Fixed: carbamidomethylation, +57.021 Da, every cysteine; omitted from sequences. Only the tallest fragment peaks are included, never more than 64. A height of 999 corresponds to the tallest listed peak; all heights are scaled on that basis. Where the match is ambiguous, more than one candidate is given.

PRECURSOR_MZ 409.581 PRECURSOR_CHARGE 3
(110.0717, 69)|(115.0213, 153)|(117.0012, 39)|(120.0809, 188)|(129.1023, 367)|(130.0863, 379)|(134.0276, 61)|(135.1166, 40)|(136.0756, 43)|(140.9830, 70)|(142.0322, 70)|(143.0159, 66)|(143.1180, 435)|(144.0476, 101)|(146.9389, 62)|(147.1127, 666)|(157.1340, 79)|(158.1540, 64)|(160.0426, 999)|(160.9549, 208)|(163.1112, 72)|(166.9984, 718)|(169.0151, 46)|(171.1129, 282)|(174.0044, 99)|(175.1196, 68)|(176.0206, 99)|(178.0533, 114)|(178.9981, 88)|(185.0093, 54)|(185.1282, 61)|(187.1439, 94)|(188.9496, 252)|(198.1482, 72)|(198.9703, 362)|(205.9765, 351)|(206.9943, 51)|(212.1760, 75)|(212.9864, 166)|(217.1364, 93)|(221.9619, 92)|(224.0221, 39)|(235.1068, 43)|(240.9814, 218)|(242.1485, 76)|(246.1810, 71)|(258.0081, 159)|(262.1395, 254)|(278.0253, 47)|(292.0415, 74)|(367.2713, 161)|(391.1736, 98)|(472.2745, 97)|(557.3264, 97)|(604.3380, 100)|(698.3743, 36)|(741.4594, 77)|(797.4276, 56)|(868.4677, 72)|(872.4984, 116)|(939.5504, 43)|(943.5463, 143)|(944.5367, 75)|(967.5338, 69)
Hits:
1. LGLAMERPLVK - 99%
Calculated monoisotopic mass: 1225.7217 Da; Explained intensity: 30%; Observed mass: 1225.721 Da; Order not shown by the fragments: E6-P8
Ions assigned:
y1: 147.1127
y2: 246.1810
y6: 741.4594
y7: 872.4984
y8: 943.5463
y8++: 472.2745
y10++: 557.3264
b2: 171.1129
b8: 868.4677
y1-H2O: 129.1023
y1-NH3: 130.0863
a2: 143.1180
internal GLA: 242.1485

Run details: Digestion of the proteins employed trypsin. These spectra were measured on Orbitrap Fusion. Peaks come from MaxQuant's processed lists, in which most multiply charged fragments are given as 1+.